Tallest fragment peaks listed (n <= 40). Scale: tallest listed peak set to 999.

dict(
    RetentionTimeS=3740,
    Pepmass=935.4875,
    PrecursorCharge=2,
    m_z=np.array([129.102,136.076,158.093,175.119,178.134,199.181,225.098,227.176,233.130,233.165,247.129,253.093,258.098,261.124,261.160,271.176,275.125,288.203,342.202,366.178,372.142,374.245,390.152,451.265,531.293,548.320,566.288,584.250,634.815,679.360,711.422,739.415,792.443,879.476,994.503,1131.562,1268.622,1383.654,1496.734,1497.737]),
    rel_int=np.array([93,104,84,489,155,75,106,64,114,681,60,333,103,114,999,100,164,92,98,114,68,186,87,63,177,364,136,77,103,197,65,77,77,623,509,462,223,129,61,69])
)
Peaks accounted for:
mz,ion
175.119,y1 +R
288.203,y2 +L
451.265,y3 +Y
548.320,y4 +P
679.360,y5 +M
792.443,y6 +I
879.476,y7 +S
994.503,y8 +D
1131.562,y9 +H
566.288,y9(2+)
1268.622,y10 +H
634.815,y10(2+)
1383.654,y11 +D
1496.734,y12 +L
261.160,b2 +LF
374.245,b3 +L
739.415,b6 +LDH
158.093,y1-17
271.176,y2-17
531.293,y4-17
233.165,a2
711.422,a6
199.181,int LL-28
225.098,int DH-28
227.176,int LL
233.130,int PY-28
247.129,int HH-28
253.093,int DH
261.124,int PY
275.125,int HH
342.202,int LLD
366.178,int LDH
390.152,int DHH
136.076,immonium Y
1497.737,y12+i
Suggested sequence: LFLLDHHDSIMPYLR
Assignment confidence: confident
Runners-up: none found
Mods: none; Formula: C87H132N22O22S; Calculated mass: 1868.9607 Da; Intensity explained: 94%; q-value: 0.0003

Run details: Digestion of the proteins employed trypsin. Fragmentation mode: HCD.